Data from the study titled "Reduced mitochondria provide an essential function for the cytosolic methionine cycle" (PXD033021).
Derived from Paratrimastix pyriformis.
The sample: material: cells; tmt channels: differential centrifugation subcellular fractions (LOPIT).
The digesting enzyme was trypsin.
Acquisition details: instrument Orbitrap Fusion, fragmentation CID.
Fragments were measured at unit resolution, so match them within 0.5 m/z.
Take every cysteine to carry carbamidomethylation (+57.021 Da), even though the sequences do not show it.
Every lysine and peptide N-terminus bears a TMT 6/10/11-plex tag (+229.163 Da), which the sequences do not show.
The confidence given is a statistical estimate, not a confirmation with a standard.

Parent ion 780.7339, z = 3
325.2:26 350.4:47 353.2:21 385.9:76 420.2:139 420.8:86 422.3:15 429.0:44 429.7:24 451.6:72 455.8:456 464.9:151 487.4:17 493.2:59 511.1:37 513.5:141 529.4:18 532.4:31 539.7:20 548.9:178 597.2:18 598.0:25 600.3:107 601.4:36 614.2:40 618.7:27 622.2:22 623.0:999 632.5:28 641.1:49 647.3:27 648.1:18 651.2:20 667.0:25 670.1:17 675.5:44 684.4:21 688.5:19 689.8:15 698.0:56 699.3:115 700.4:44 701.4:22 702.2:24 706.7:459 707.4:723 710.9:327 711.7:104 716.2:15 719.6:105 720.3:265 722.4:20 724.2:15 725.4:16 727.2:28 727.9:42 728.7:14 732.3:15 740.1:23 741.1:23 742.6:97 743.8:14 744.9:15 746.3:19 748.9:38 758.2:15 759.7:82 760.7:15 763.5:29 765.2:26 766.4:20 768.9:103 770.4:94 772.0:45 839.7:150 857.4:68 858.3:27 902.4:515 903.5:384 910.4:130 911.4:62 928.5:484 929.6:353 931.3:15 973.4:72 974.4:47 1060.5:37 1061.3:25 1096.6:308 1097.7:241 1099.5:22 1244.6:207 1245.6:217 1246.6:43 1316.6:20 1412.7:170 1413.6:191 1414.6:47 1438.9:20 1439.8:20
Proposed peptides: {"PTTAVASAPAPSSAPSADEVER": "almost certain"}
Elemental formula: C96[13C]4H163N26[15N]O37 | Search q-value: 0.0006 | Protein match: Coatomer subunit beta (PAPYR_2611, A0ABQ8US33) | Protein positions: 367-388 | Taxon: Paratrimastix pyriformis | Measured neutral mass: 2339.180 Da
Annotation: 623.0: y12^2+, 902.4: y8, 928.5: b8, 706.7: y14^2+, 929.6: b8 13C, 710.9: b14-H2O^2+, 1096.6: b10, 720.3: b14^2+, 1097.7: b10 13C, 1244.6: y12, 548.9: b10^2+, 1412.7: y14, 464.9: b8^2+, 513.5: b9^2+, 910.4: b8-H2O, 699.3: b5, 600.3: b4, 768.9: b15^2+, 742.6: y15^2+, 770.4: b6, 451.6: y8^2+, 973.4: y9, 857.4: b7, 911.4: b8-H2O 13C, 974.4: y9 13C, 700.4: b5 13C, 1060.5: y10, 601.4: b4 13C, 858.3: b7 13C, 647.3: y5, 1061.3: y10 13C, 684.4: b13^2+, 1439.8: b14 13C, 1438.9: b14